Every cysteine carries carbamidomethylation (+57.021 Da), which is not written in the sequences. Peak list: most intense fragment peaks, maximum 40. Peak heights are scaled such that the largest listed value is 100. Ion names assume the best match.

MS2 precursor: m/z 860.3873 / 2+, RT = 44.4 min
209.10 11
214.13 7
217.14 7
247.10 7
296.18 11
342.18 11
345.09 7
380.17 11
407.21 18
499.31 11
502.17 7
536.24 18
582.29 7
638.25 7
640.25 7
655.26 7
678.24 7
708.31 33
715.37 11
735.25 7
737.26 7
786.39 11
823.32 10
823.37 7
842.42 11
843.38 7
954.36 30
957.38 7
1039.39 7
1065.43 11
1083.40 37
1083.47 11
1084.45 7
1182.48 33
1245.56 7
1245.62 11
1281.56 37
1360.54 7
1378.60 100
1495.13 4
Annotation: 407.21 is y(3) +MTR | 536.24 is y(4) +E | 708.31 is y(6) +GD | 823.32 is y(7) +D | 954.36 is y(8) +M | 1083.40 is y(9) +E | 1182.48 is y(10) +V | 1281.56 is y(11) +V | 1378.60 is y(12) +P | 342.18 is b(3) +VNQ
Candidate sequences: {"VNQPVVEMDGDEMTR": "99%"}
PTMs: none
Calculated monoisotopic mass: 1718.7604 Da
Explained intensity: 57%
Cleavages seen: 9 of 14
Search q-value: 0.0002
Measured neutral mass: 1718.760 Da

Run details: Sample: Oncorhynchus mykiss. Recorded for this sample: material: posterior intestinal mucosa; treatment: Yersinia ruckeri biotype 2 (A7959-11) bath exposure; time: 3 days post exposure; extract: FASP tryptic digest. The peptides result from digestion with trypsin. Analysis was carried out on TripleTOF 5600.